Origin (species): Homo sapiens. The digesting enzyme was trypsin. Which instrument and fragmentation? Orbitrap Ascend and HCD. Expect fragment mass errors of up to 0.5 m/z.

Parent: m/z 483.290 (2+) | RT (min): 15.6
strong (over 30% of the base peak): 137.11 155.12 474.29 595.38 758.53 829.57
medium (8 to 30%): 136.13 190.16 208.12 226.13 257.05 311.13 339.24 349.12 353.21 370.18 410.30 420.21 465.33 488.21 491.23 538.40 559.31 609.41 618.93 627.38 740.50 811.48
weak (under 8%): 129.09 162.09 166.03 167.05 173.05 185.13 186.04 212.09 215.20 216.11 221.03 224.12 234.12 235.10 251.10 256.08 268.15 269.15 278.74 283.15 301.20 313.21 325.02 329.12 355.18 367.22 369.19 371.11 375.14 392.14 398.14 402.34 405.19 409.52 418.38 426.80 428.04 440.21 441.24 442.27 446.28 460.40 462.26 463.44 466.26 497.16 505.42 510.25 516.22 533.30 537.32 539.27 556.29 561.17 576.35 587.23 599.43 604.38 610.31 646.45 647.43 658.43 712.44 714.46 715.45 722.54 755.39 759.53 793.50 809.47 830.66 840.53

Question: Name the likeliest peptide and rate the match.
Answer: K(+8)AYGQALAK(+8)
Certainty: 99%
Competing matches: none

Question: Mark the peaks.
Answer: 155.12 (y1 +K(+8)) | 226.13 (y2 +A) | 339.24 (y3 +L) | 410.30 (y4 +A) | 538.40 (y5 +Q) | 595.38 (y6 +G) | 758.53 (y7 +Y) | 829.57 (y8 +A) | 208.12 (b2 +K(+8)A) | 556.29 (b5 +YGQ) | 627.38 (b6 +A) | 740.50 (b7 +L) | 811.48 (b8 +A) | 137.11 (y1-H2O) | 190.16 (b2-H2O) | 353.21 (b3-H2O) | 609.41 (b6-H2O) | 793.50 (b8-H2O) | 474.29 (p-H2O++) | 136.13 (immonium Y) | 759.53 (y7 13C) | 830.66 (y8 13C)

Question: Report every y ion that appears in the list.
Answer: y1, y2, y3, y4, y5, y6, y7 and y8.